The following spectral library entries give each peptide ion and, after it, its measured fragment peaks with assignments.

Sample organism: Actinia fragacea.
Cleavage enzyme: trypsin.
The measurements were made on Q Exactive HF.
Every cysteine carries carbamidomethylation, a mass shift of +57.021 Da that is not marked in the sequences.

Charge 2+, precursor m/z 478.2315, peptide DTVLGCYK
101.07 9.1
102.06 8.0
110.07 10.6
120.08 23.3
129.07 7.6
129.10 27.0 <y_1-H2O>
130.09 14.8 <y_1-NH3>
133.04 6.8 <C(cam) immonium>
134.06 14.0
136.08 26.2 <Y immonium>
144.07 42.0
145.10 7.2
147.08 12.8
147.11 28.8 <y_1>
170.09 8.4
171.08 8.2
171.11 7.6 <int(LG)>
173.13 11.6 <int(TV-CO)>
185.16 9.9 <int(VL-CO)>
189.09 51.2 <a_2>
199.07 25.7 <b_2-H2O>
201.12 21.6 <int(TV)>
210.28 6.4
210.29 17.1
213.16 9.3 <int(VL)>
217.08 35.5 <b_2>
218.06 14.3 <int(GC)>
227.10 11.5
270.14 17.8
294.14 8.1
298.14 37.5 <b_3-H2O>
310.17 29.0 <y_2>
316.15 11.1 <b_3>
331.14 18.5 <int(LGC)>
448.19 6.2
470.20 11.1 <y_3>
486.29 9.3
527.23 86.2 <y_4>
640.31 100.0 <y_5>
739.38 42.4 <y_6>
Conf.: 99%

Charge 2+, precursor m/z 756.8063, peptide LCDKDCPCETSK
116.75 20.7
129.10 58.0 <y_1-H2O>
131.12 30.1
135.00 21.1
169.13 22.5
175.12 22.7
211.14 76.2
234.14 35.5 <y_2>
244.13 26.0 <int(DK)>
257.68 23.4
274.12 52.7 <b_2>
335.19 35.5 <y_3>
545.28 24.2
550.26 23.5
584.03 25.2
632.27 38.7 <b_5>
663.25 23.7
692.26 33.0
700.26 30.7 <y_11(2+)>
721.31 66.1 <y_6>
739.29 26.9
798.56 26.2
881.34 75.5 <y_7>
911.23 32.1
996.37 100.0 <y_8>
1239.49 80.7 <y_10>
1301.03 33.1
Conf.: 90%

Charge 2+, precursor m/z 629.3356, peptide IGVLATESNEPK
110.07 13.3
116.07 9.2
120.08 13.1
127.12 10.9
129.10 44.1 <y_1-H2O>
130.09 12.9 <y_1-NH3>
133.04 11.4
136.08 19.8
143.12 9.9 <a_2>
147.11 21.8 <y_1>
155.12 10.0
171.11 41.1 <b_2>
175.12 10.3
185.16 14.4 <int(VL-CO)>
190.08 10.9
200.14 27.5
213.16 12.6 <int(VL)>
225.16 19.8
228.13 64.2
242.15 8.6
244.16 37.8 <y_2>
255.14 12.4
270.18 85.1 <b_3>
296.20 8.2
313.22 10.8
341.22 75.8 <int(GVLA)>
355.20 11.5 <y_3-H2O>
355.27 9.6
440.29 10.2
485.74 12.5 <y_9-H2O(2+)>
574.28 24.2 <y_5>
620.33 14.7 <precursor-H2O(2+)>
703.32 12.7 <y_6>
745.33 10.6
775.43 8.5
804.37 64.9 <y_7>
857.40 9.9 <y_8-H2O>
875.41 100.0 <y_8>
988.49 56.5 <y_9>
1144.58 25.1 <y_11>
Conf.: 99%

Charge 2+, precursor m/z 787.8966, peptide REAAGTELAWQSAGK
101.07 17.1 <Q immonium>
129.10 46.7 <y_1-H2O>
130.09 19.7 <y_1-NH3>
136.08 20.5
147.11 43.4 <y_1>
159.09 43.0 <W immonium>
185.16 30.6
186.12 23.9 <y_2-H2O>
204.13 56.7 <y_2>
210.91 21.8
210.92 32.9
213.16 29.5
216.10 12.7 <int(QS)>
275.17 32.6 <y_3>
315.14 17.3 <int(WQ)>
362.20 50.9 <y_4>
401.18 16.4
525.31 25.4
535.24 53.9
676.34 21.3 <y_6>
707.31 13.4
715.33 20.6 <b_7>
770.48 15.7
778.89 17.1 <precursor-H2O(2+)>
779.39 39.7 <precursor-NH3(2+)>
828.42 23.9 <b_8>
871.46 28.7 <a_9>
899.46 100.0 <b_9>
955.51 12.8
962.44 66.7
1025.93 12.9
1057.54 23.8 <a_10>
1076.48 21.3
1085.53 65.1 <b_10>
1185.59 22.1 <a_11>
1213.59 34.8 <b_11>
1343.66 19.9 <a_13>
1371.66 20.6 <b_13>
1511.59 14.2
1511.82 13.7
Conf.: 99%

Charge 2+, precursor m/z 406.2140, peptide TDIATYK
101.07 20.8
102.06 12.6
104.05 16.7
110.07 37.3
119.08 15.2
120.08 46.8
129.07 16.1
129.10 87.1 <y_1-H2O>
130.09 42.9 <y_1-NH3>
136.08 100.0 <Y immonium>
140.14 14.9
145.10 18.1
147.11 88.5 <y_1>
157.13 12.5
159.08 13.9
159.11 16.3
171.08 34.9
175.12 40.4
189.09 28.8 <a_2>
199.18 23.0
201.12 13.8
207.11 22.1
217.08 24.5 <b_2>
227.17 15.2
233.13 23.9
235.11 14.0
260.20 12.4
310.18 47.2 <y_2>
316.11 13.1
341.22 32.9
411.22 20.5 <y_3>
482.26 31.4 <y_4>
488.25 14.0
552.29 15.3
553.30 17.9
576.30 11.3
587.32 31.2
595.35 32.5 <y_5>
709.39 11.5
710.37 15.2 <y_6>
Conf.: 99%